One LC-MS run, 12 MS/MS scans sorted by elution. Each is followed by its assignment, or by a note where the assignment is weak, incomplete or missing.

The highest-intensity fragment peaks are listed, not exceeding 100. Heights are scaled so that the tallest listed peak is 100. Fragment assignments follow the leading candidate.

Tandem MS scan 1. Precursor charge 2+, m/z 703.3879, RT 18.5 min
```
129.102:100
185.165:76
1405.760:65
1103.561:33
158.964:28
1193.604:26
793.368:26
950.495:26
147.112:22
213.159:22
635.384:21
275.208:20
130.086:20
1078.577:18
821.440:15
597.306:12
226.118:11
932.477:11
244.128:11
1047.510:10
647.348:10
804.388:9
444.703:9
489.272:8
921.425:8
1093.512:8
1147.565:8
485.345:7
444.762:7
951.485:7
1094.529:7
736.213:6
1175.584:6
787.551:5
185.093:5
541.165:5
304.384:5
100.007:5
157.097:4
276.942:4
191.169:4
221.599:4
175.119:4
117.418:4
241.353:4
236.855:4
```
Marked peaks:
129.10: y1-H2O
130.09: y1-NH3
147.11: y1
185.17: a2
213.16: b2
226.12: int(QP)
244.13: int(DK)
275.21: y2
485.35: y4
597.31: y10++
793.37: b7
821.44: y7
921.43: b8
932.48: y8-H2O
950.50: y8
1078.58: y9
1175.58: y10-H2O
1193.60: y10
1405.76: precursor
ID: IVDKEADQPIKK and a sodium ion in place of a proton (+21.982 Da), position not fixed by the fragments (90%)
Precursor neutral mass: 1404.761 Da

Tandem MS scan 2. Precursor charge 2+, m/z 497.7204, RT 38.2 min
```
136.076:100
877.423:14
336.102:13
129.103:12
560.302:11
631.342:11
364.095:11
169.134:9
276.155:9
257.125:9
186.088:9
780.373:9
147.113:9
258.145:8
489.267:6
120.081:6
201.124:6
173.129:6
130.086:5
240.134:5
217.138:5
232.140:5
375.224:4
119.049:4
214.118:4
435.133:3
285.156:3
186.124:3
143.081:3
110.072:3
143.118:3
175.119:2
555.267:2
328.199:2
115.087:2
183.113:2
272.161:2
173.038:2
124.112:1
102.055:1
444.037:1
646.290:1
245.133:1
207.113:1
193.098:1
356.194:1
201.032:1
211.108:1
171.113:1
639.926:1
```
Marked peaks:
102.06: Imm-E
115.09: int(AA-CO)
129.10: y1-H2O
130.09: y1-NH3
136.08: Imm-Y
143.08: int(AA)
147.11: y1
173.04: a2
186.09: int(AN)
186.12: int(NV-CO)
201.03: b2
214.12: int(NV)
257.13: int(AAN)
258.15: y2-H2O
276.16: y2
285.16: int(ANV)
336.10: a3
356.19: int(AANV)
364.10: b3
375.22: y3
435.13: b4
489.27: y4
560.30: y5
631.34: y6
ID: C(pyrocam)GYAANVEK (75%)
Precursor neutral mass: 993.426 Da

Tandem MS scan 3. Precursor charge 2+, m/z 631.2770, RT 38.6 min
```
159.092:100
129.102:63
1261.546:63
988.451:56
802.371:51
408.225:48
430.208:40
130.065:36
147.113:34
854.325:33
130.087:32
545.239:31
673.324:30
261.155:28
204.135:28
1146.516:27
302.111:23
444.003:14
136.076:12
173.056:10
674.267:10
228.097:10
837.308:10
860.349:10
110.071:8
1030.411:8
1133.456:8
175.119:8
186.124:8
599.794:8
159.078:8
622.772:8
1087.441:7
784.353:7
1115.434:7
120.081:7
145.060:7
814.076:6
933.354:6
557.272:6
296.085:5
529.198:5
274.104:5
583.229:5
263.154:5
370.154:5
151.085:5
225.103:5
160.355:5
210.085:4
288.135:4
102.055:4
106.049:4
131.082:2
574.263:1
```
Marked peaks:
102.06: Imm-E
120.08: Imm-F
129.10: y1-H2O
130.09: y1-NH3
131.08: int(GT-CO)
145.06: a2
147.11: y1
159.08: int(GT)
159.09: Imm-W
173.06: b2
186.12: y2-H2O
204.14: y2
261.16: y3
274.10: b3
288.14: int(TW)
408.23: y4
545.24: y5
673.32: y6
784.35: y7-H2O
802.37: y7
837.31: b7-NH3
854.33: b7
988.45: y8
1087.44: a10
1115.43: b10
1146.52: y10
1261.55: precursor
ID: DGTWEKDFGGK, carrying a sodium ion in place of a proton (+21.982 Da) at an undetermined site (90%)
Precursor neutral mass: 1260.539 Da

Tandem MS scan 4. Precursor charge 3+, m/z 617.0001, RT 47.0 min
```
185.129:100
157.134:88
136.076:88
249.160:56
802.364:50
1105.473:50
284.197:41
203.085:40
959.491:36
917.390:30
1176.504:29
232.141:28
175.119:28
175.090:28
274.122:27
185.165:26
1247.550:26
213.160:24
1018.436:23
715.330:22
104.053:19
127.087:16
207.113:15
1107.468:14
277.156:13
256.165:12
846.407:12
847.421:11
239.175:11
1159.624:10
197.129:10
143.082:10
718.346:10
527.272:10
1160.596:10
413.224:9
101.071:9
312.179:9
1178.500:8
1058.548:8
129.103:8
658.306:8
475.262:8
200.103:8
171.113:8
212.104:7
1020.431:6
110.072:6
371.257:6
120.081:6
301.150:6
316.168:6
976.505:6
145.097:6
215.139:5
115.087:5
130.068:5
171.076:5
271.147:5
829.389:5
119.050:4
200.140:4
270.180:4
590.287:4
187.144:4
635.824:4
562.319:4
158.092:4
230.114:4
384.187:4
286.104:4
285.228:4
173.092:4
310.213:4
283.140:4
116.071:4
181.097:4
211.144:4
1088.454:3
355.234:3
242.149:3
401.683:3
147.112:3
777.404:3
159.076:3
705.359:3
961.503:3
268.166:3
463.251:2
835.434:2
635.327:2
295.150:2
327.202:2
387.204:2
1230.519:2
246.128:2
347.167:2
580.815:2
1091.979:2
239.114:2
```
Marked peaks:
101.07: Imm-Q
136.08: Imm-Y
158.09: y1-NH3
175.12: y1
232.14: y2
249.16: a2
277.16: b2
283.14: int(TAQ-H2O)
301.15: int(TAQ)
347.17: y3
475.26: y4
562.32: b5
590.29: y5
635.33: y11-H2O++
635.82: y11-NH3++
718.35: y6
829.39: y7-NH3
846.41: y7
959.49: y8
1058.55: y9
ID: YILTAQTVLQQDKN(deam)GR (99%)
PTMs: deamidation on N14
Formula: C80H133N23O27
Precursor mass error: +2.3 ppm
Intensity explained: 25%
Bonds covered: 11 of 15
Precursor neutral mass: 1847.978 Da
Residues the ladder does not order: Y1-I2, L3-A5, Q6-T7

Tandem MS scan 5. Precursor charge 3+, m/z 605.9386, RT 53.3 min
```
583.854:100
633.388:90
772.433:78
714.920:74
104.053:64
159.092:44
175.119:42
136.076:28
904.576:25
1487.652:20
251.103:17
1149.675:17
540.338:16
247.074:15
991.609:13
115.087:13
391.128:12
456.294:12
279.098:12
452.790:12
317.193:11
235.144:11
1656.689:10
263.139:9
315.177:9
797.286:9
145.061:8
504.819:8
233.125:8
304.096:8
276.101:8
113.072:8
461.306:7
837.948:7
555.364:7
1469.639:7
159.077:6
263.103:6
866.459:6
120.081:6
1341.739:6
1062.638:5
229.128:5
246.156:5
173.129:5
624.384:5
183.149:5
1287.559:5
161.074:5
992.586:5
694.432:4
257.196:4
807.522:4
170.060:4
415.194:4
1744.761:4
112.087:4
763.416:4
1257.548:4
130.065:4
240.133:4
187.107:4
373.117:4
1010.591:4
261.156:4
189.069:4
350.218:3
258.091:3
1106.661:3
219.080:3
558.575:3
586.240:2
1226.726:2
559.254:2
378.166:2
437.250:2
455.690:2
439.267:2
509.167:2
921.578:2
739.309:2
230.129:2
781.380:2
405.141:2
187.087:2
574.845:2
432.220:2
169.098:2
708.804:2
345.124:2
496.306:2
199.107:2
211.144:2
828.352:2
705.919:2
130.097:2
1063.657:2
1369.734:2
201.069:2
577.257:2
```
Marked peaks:
112.09: Imm-R-NH3
115.09: a2
136.08: Imm-Y
159.09: Imm-W
175.12: y1
229.13: y2-NH3
246.16: y2
317.19: y3
415.19: y4-NH3
432.22: y4
558.58: y15+++
708.80: y13++
781.38: y7
828.35: y15-H2O++
1469.64: y14-H2O
1487.65: y14
1656.69: y15-NH3
1744.76: y16
ID: AAWAESNGLPYSVDAAR and a calcium ion in place of two protons (+37.947 Da), position not fixed by the fragments (55%)
Precursor neutral mass: 1814.794 Da

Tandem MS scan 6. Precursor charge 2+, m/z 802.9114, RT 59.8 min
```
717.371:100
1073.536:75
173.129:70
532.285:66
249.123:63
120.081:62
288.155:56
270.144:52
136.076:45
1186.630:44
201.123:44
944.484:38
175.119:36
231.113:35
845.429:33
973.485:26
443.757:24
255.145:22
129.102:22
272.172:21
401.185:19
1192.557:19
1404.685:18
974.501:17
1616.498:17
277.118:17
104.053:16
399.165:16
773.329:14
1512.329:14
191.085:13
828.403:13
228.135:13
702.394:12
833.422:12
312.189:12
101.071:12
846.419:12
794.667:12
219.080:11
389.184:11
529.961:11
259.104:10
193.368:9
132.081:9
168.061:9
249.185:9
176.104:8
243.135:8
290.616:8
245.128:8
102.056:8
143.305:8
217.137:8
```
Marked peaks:
101.07: Imm-Q
102.06: Imm-E
104.05: Imm-M
173.13: a2
175.12: y1
191.09: int(SM-CO)
201.12: b2
219.08: int(SM)
228.14: int(VQ)
243.14: int(IE)
270.14: b3-H2O
288.16: b3
401.19: b4-H2O
532.29: b5
717.37: y6
828.40: y7-NH3
845.43: y7
944.48: y8
1073.54: y9
1186.63: y10
1404.69: y12
ID: SLSMIEVQPLSMNR (75%)
Precursor neutral mass: 1603.808 Da

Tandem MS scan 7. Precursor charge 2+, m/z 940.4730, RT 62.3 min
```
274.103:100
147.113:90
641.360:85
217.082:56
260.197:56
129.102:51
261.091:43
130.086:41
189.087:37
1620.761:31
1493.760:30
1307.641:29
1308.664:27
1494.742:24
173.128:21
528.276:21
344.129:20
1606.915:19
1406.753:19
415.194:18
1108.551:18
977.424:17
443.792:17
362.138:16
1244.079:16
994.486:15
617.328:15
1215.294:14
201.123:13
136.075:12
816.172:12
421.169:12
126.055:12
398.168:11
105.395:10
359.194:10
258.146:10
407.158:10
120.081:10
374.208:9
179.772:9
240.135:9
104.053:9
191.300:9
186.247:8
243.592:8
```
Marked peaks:
129.10: y1-H2O
130.09: y1-NH3
147.11: y1
173.13: int(LS-CO)
189.09: a2
201.12: int(LS)
217.08: b2
240.14: int(GLS-H2O)
258.15: int(GLS)
260.20: y2
274.10: b3
528.28: y5-H2O
617.33: y6
1307.64: y12
1406.75: y13
1493.76: y14
1620.76: b16
ID: SEGLSVAENILQANGDIK plus a sodium ion in place of a proton (+21.982 Da), site not determined (40%)
Precursor neutral mass: 1878.931 Da

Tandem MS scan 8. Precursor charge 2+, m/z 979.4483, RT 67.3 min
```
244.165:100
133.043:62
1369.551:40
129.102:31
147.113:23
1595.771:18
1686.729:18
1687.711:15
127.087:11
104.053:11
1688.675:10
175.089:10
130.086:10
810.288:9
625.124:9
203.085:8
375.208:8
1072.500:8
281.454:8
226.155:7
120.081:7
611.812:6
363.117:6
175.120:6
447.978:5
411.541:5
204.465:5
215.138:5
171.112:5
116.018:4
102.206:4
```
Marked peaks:
104.05: Imm-M
129.10: y1-H2O
130.09: y1-NH3
133.04: Imm-C(cam)
147.11: y1
175.09: a2
203.09: b2
215.14: int(IT)
226.16: y2-H2O
244.17: y2
363.12: b3
375.21: y3
810.29: b7
1369.55: b12
1595.77: y14
ID: AMC(cam)PNVDLVTMDITMPK with a sodium ion in place of a proton (+21.982 Da) (unlocalised) (40%)
Precursor neutral mass: 1956.882 Da

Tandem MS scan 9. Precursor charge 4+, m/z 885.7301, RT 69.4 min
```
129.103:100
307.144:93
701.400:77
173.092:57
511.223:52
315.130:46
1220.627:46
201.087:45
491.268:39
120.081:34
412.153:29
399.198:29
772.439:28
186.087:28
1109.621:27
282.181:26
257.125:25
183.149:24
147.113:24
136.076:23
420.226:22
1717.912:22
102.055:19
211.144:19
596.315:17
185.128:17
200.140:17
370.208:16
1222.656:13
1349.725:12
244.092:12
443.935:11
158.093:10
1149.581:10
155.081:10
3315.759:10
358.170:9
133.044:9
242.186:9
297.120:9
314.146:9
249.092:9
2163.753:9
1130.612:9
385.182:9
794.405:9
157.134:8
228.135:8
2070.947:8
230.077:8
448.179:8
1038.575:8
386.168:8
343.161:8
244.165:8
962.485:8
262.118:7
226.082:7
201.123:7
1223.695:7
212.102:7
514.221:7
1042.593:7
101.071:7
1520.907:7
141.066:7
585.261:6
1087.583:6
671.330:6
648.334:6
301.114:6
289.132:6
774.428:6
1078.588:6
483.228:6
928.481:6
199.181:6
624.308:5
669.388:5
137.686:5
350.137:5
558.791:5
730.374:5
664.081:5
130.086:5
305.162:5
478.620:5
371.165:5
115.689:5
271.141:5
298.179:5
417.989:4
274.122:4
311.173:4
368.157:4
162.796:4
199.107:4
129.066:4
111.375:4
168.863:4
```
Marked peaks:
101.07: Imm-Q
102.06: Imm-E
120.08: Imm-F
129.07: int(GA)
129.10: y1-H2O
130.09: y1-NH3
133.04: Imm-C(cam)
147.11: y1
157.13: int(AL-CO)
158.09: int(NA-CO)
173.09: a2
183.15: int(PI-CO)
185.13: int(AL)
186.09: int(NA)
200.14: int(AK)
201.09: b2
211.14: int(PI)
226.08: int(EN-H2O)
228.14: int(NI)
230.08: int(DGG)
242.19: int(LK)
244.09: int(EN)
257.13: int(GGAA)
271.14: int(AQA)
274.12: int(LC(cam))
282.18: int(API)
289.13: y2-H2O
297.12: b3-H2O
307.14: y2
314.15: int(NAQ)
315.13: b3
343.16: int(NID)
358.17: a4
368.16: b4-H2O
385.18: int(NAQA)
386.17: b4
420.23: y3
491.27: y4
514.22: b5
585.26: b6
701.40: y6
772.44: y7
794.41: b8-NH3
1078.59: y22-NH3++
1087.58: b23-NH3++
1149.58: y10
1220.63: y11
1717.91: y17
ID: AENAQALLAKENIDGGLIGGAALKAETFAPIALC(cam)K as its M+1 isotope (85%)
PTMs: carbamidomethylation on C34
Formula: C156H260N42O49S
Intensity explained: 67%
Bonds covered: 14 of 34
Precursor neutral mass: 3538.891 Da (M+1 peak)
Residues the ladder does not order: A1-E2, L7-I18, G19-K24, E26-F28, P30-I31

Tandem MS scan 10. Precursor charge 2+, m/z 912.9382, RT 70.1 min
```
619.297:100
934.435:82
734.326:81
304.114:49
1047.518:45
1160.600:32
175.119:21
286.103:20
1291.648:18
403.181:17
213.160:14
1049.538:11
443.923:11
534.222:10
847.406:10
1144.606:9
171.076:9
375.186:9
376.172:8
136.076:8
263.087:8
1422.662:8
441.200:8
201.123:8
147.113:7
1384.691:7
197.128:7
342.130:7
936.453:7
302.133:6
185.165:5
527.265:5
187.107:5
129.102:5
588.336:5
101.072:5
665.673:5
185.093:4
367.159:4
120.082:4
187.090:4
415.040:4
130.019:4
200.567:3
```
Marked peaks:
171.08: b2-H2O
175.12: y1
201.12: int(IS)
263.09: int(MM)
286.10: b3-H2O
302.13: int(SDV)
304.11: b3
375.19: a4
376.17: int(MML)
403.18: b4
534.22: b5
619.30: y5
734.33: y6
847.41: y7
934.44: y8
1047.52: y9
1160.60: y10
1291.65: y11
ID: TSDVMMLISIN(deam)GNC(cam)LR (99%)
PTMs: deamidation on N11 and carbamidomethylation on C14
Formula: C74H129N21O26S3
Precursor mass error: +2.1 ppm
Intensity explained: 76%
Bonds covered: 10 of 15
Precursor neutral mass: 1823.862 Da
Residues the ladder does not order: T1-D3, G12-L15

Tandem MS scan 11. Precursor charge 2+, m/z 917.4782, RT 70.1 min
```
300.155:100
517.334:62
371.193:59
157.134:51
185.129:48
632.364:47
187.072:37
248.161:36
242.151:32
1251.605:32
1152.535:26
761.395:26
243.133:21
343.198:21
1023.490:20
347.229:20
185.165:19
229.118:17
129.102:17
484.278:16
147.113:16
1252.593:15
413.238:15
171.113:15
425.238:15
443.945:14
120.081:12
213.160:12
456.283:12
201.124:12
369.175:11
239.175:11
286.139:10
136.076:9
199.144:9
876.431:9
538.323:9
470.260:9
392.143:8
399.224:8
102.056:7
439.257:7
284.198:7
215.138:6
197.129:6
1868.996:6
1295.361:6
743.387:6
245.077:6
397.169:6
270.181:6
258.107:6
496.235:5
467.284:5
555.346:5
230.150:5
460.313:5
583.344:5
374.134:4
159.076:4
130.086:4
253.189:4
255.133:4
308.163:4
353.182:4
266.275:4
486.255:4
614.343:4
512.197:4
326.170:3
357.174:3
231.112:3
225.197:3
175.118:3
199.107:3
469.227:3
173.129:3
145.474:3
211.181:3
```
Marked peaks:
102.06: Imm-E
120.08: Imm-F
129.10: y1-H2O
130.09: y1-NH3
147.11: y1
157.13: a2
159.08: int(GE-CO)
171.11: int(LG)
173.13: int(VT-CO)
185.13: b2
185.17: int(LV-CO)
187.07: int(GE)
199.14: int(VV)
201.12: int(VT)
213.16: int(LV)
215.14: int(EL-CO)
229.12: int(VE)
230.15: y2-H2O
242.15: b3
243.13: int(EL)
245.08: int(DE)
248.16: y2
270.18: int(GLV)
286.14: int(N(deam)GL)
300.16: int(LGE)
343.20: a4
347.23: y3
353.18: b4-H2O
371.19: b4
374.13: int(EFD-H2O)
392.14: int(EFD)
399.22: int(GELV)
413.24: int(LGEL)
456.28: a5
460.31: y4
484.28: b5
517.33: y5
583.34: b6
614.34: y6-H2O
632.36: y6
743.39: y7-H2O
761.40: y7
876.43: y8
1023.49: y9
1152.54: y10
1251.61: y11
ID: ALGELVVEFDEN(deam)GLVTK (99%)
PTMs: deamidation on N12
Formula: C82H132N18O29
Precursor mass error: +0.6 ppm
Intensity explained: 82%
Bonds covered: 15 of 16
Precursor neutral mass: 1832.942 Da
Residues the ladder does not order: A1-L2

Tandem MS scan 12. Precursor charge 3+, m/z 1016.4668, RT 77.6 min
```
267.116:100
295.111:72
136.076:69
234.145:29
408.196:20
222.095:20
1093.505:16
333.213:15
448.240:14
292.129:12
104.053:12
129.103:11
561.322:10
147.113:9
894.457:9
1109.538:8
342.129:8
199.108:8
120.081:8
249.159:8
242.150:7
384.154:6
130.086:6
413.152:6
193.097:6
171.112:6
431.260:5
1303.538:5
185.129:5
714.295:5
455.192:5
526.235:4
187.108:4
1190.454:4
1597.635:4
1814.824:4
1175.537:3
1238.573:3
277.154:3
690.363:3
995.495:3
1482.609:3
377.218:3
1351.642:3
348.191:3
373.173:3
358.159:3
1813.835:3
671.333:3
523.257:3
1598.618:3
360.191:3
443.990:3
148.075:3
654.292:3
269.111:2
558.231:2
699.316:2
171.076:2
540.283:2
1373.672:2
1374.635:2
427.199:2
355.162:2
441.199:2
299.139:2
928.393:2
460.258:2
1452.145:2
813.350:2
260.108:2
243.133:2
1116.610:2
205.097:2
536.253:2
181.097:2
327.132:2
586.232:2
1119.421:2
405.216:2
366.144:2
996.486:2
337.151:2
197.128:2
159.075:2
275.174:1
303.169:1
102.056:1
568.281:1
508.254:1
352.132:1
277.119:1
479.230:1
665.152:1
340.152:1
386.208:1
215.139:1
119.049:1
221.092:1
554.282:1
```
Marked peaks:
102.06: Imm-E
104.05: Imm-M
120.08: Imm-F
129.10: y1-H2O
130.09: y1-NH3
136.08: Imm-Y
147.11: y1
159.08: int(TG)
171.11: int(PT-CO)
181.10: int(PT-H2O)
185.13: int(LA)
187.11: int(VS)
193.10: int(GY-CO)
199.11: int(PT)
205.10: int(GF)
215.14: int(LE-CO)
221.09: int(GY)
234.15: y2
242.15: int(LAG)
243.13: int(LE)
249.16: int(YL-CO)
267.12: a2
277.12: int(FE)
277.15: int(YL)
292.13: int(AGY)
295.11: b2
299.14: int(YY-CO)
327.13: int(YY)
333.21: y3
340.15: int(ELD-H2O)
348.19: int(YLA)
358.16: int(ELD)
373.17: int(PTSS)
384.15: int(GYY)
408.20: b3
448.24: y4
455.19: int(AGYY)
479.23: b4
508.25: a5
536.25: b5
561.32: y5
690.36: y6
699.32: b6
894.46: y8
995.50: y9
1093.51: y20++
1109.54: y10
1238.57: y11
1482.61: b13
1597.64: b14
1813.84: y16
1814.82: y16 M+1
ID: MYLAGYYPTSSPEDVLENTGFELDVSK, carrying a sodium ion in place of a proton (+21.982 Da) at an undetermined site (90%)
Precursor neutral mass: 3046.379 Da

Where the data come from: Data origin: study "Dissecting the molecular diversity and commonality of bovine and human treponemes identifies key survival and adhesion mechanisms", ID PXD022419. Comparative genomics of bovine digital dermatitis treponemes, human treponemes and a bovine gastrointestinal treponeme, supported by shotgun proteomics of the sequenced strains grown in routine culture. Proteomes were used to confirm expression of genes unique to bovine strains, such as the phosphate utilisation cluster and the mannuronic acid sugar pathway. The sample: material: cell pellet. For digestion, trypsin was used. Recorded on Q Exactive.